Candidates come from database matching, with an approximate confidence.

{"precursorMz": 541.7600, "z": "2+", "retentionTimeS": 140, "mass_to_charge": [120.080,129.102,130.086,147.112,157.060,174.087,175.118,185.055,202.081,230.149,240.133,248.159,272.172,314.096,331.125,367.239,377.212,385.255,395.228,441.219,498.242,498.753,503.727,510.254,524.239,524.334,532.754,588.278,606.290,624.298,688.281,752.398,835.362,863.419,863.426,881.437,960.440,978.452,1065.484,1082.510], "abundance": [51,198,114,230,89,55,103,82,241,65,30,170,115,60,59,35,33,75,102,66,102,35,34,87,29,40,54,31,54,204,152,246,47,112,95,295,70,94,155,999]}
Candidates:
#1 SNEKNDFTK (99%)
Mods: none
Chemical formula: C45H71N13O18
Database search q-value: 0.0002
Observed mass: 1081.505 Da
Marked peaks:
  1082.510 prec
  881.437 y7
  752.398 y6
  202.081 b2
  147.112 y1
  624.298 y5
  129.102 y1-H2O
  248.159 y2
  688.281 b6
  130.086 y1-NH3
  395.228 y3
  498.242 y8++
  863.426 y7-H2O
  978.452 y8-NH3
  510.254 y4
  185.055 b2-NH3
  441.219 y7++
  230.149 y2-H2O
  314.096 b3-NH3
  331.125 b3
  174.087 a2
  532.754 prec-H2O++
  606.290 y5-H2O
  120.080 immonium F
  835.362 b7
  377.212 y3-H2O

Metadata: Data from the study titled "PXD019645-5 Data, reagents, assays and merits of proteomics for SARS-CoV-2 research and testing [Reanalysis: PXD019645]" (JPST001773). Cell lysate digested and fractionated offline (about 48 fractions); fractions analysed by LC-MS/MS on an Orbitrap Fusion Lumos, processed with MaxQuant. Proteolytic enzyme: trypsin. Run on Orbitrap Fusion Lumos.